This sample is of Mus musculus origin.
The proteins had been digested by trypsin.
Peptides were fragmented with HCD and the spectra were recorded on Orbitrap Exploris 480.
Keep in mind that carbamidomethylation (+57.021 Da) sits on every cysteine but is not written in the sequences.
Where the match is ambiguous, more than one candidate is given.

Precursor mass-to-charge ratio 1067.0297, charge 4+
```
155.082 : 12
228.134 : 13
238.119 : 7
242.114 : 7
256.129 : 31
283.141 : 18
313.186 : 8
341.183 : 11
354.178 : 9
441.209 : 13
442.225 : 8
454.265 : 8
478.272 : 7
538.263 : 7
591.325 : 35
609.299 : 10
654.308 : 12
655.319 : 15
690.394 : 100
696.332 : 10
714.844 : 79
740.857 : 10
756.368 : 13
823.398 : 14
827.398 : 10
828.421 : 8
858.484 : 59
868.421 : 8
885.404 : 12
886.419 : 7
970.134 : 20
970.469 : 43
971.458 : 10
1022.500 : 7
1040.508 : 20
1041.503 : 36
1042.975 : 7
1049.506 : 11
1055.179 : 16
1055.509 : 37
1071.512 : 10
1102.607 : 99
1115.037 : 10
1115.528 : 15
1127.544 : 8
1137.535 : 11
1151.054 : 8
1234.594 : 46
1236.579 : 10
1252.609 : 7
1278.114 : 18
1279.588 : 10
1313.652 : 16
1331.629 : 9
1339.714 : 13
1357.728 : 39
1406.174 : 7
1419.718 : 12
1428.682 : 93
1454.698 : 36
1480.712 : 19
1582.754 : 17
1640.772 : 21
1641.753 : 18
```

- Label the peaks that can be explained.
  655.319	y5
756.368	y6 +T
885.404	y7 +E
1071.512	y9 +SV
1331.629	y11 +PY
1428.682	y12 +P
714.844	y12++
1640.772	y14 +PD
1041.503	y18++
1115.037	y19++ +F
823.398	y22+++ +PAA
1278.114	y23++ +S
1406.174	y26++ +GQA
1454.698	y27++ +P
970.134	y27+++
1055.179	y30+++ +PGT
242.114	b2 +(+42.01)-AQ
341.183	b3 +V
454.265	b4 +L
591.325	b5 +H
690.394	b6 +V
858.484	b8 +PA
478.272	b9++ +P
1102.607	b10 +F
1357.728	b13 +PGT
1339.714	b13-H2O
313.186	a3
155.082	PG internal
228.134	QV internal
238.119	PGT-H2O internal
256.129	PGT internal
283.141	PGQ internal
354.178	PGQA internal
441.209	PGQAS internal
538.263	PGTPGQ internal
654.308	PSKEPD internal
970.469	y27+++ 13C
1055.509	y30+++ 13C

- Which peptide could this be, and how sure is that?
  (+42.01)-AQVLHVPAPFPGTPGQASPAAFPSKEPDPPYSVETPYGYR
How sure: 99%
Alternative assignments: none found

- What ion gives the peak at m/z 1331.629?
  m/z 1331.629 is labelled y11, which refers to the last 11 residues (PYSVETPYGYR), charge 1+.

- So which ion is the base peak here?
  Identity of m/z 690.394: b6 - the first 6 residues (AQVLHV), charge 1+.

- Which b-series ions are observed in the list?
  b2, b3, b4, b5, b6, b8, b9, b10 and b13.

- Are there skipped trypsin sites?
  The enzyme failed to cut after K25, giving a count of 1.